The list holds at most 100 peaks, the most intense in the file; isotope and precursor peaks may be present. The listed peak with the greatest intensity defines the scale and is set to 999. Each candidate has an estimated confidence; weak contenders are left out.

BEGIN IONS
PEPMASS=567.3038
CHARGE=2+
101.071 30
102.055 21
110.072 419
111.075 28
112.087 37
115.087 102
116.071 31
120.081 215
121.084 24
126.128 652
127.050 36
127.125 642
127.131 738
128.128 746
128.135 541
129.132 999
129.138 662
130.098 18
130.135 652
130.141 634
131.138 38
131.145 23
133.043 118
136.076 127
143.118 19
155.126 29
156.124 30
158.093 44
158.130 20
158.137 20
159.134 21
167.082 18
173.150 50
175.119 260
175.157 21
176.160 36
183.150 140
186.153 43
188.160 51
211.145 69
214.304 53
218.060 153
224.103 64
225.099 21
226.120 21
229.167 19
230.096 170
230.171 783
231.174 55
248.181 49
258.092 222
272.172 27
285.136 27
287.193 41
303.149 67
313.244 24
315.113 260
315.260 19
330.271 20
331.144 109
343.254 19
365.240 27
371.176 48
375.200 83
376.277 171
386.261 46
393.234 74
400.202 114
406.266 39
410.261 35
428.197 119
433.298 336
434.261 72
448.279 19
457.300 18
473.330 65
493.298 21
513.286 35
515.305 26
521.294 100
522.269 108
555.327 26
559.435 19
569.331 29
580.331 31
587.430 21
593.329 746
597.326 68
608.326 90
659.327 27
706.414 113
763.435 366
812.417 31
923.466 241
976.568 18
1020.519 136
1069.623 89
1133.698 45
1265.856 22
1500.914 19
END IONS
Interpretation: LPC[+57.0215]GIC[+57.0215]GK[+229.1629] (tentative); else LPC[+57.0215]GLC[+57.0215]GK[+229.1629] (tentative)
The sequence fits with Ile and with Leu.
Ions assigned for the first candidate:
129.132 reporter ion
230.171 tag ion
128.128 reporter ion
593.329 y3+
127.131 reporter ion
129.138 reporter ion
126.128 reporter ion
130.135 reporter ion
127.125 reporter ion
130.141 reporter ion
128.135 reporter ion
763.435 y5+
433.298 y2+
315.113 int. PC[+57.0215]G
923.466 y6+
376.277 y1+
183.150 a2+
1020.519 y7+
428.197 b4+
133.043 imm(C(cam))
400.202 a4+
706.414 y4+
331.144 int. C[+57.0215]GI
211.145 b2+
231.174 tag ion M+1
371.176 b3+
131.138 reporter ion
131.145 reporter ion

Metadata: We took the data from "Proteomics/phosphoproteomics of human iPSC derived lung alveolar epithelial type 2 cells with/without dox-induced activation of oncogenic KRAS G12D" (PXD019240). organism=Homo sapiens. Conditions of this sample: strain: iPSC line with NKX2-1 GFP and SFTPC tdTomato reporters; material: iPSC-derived alveolar epithelial type 2 cells; genotype: doxycycline-inducible KRAS G12D in AAVS1; extract: whole proteome; tmt mix: doxycycline vs vehicle. Enzymatic digestion was performed using trypsin. The instrument used was Q Exactive HF-X. Multiply charged fragments may be listed at their singly charged m/z, since the data were charge-deconvoluted.